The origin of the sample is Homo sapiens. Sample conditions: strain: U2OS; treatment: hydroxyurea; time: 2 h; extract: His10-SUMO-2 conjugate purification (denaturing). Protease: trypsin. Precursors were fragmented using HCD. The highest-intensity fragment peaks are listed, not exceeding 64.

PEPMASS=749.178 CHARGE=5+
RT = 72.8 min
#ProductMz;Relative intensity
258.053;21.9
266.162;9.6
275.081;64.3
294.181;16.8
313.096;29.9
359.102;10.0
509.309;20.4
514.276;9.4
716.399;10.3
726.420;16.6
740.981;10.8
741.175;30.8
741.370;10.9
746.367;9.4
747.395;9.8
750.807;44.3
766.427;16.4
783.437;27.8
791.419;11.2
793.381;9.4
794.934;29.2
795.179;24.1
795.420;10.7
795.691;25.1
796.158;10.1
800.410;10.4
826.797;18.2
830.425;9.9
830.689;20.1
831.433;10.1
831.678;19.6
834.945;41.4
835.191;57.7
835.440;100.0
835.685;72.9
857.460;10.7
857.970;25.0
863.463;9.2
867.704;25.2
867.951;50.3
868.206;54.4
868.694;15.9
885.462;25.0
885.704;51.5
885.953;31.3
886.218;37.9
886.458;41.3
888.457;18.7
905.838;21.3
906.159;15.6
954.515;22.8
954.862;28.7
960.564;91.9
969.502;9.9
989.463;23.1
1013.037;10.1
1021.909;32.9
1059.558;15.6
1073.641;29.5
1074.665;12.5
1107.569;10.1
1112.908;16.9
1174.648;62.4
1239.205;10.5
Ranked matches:
#1 [Carbamyl]-C[Carbamidomethyl]AMC[Carbamidomethyl]DTVFTHKPLLSSHFDQHLLPQRVSVFK, probability 90%
Monoisotopic mass: 3740.8378 Da
Share of listed intensity explained: 24%
From protein: Zinc finger protein 687 (ZNF687, Q8N1G0)
Neutral mass: 3740.854 Da
Matched peaks:
294.18	y2
960.56	y8
1073.64	y9
726.42	y12(2+)
857.46	y14(2+)
969.50	y16(2+)
1013.04	y17(2+)
1174.65	y20(2+)
783.44	y20(3+)
954.52	y24(3+)
1059.56	y27(3+)
1112.91	y28(3+)
275.08	b2
514.28	internal-FTHK